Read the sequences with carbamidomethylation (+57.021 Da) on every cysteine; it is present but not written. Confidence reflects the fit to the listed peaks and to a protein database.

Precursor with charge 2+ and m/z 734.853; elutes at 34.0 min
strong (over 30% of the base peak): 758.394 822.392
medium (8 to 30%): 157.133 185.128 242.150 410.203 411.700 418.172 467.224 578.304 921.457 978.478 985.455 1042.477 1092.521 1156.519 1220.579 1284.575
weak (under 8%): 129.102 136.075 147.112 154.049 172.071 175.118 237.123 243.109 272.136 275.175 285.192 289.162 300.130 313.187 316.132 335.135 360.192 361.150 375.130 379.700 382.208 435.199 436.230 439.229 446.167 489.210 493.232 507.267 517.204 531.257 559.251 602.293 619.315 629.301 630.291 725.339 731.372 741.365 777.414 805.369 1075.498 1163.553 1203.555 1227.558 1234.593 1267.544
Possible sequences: {"ALGANGYPM[+15.9949]AAFNR": "99%"}
Elemental formula: C64H97N19O19S; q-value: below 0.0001
Peak identities:
mz,ion
822.392,y7
758.394,y7-64
242.150,b3
157.133,a2
411.700,y7^2
978.478,y9-64
1042.477,y9
1092.521,y10-64
1156.519,y10
1220.579,y12-64
185.128,b2
467.224,b6-17
410.203,b5-17
578.304,y5
1284.575,y12
921.457,y8-64
985.455,y8
243.109,internal GAN
507.267,y4
436.230,y3
285.192,a4
136.075,Imm-Y
300.130,internal GANG
289.162,y2
175.118,y1
313.187,b4
335.135,internal NGY
630.291,b7-17
725.339,y6
1267.544,y12-17
805.369,y7-17
379.700,y7-64^2
1227.558,y11
316.132,internal PM[+15.9949]A
172.071,internal NG
272.136,y2-17
629.301,b7-18
493.232,y8^2
1163.553,y11-64

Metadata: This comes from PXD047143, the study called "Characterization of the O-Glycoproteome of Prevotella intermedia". Organism(s): Prevotella intermedia ATCC 25611 = DSM 20706. Sample details: strain: ATCC 25611. The proteins were cleaved with trypsin. The mass spectrometer was Orbitrap Fusion Lumos.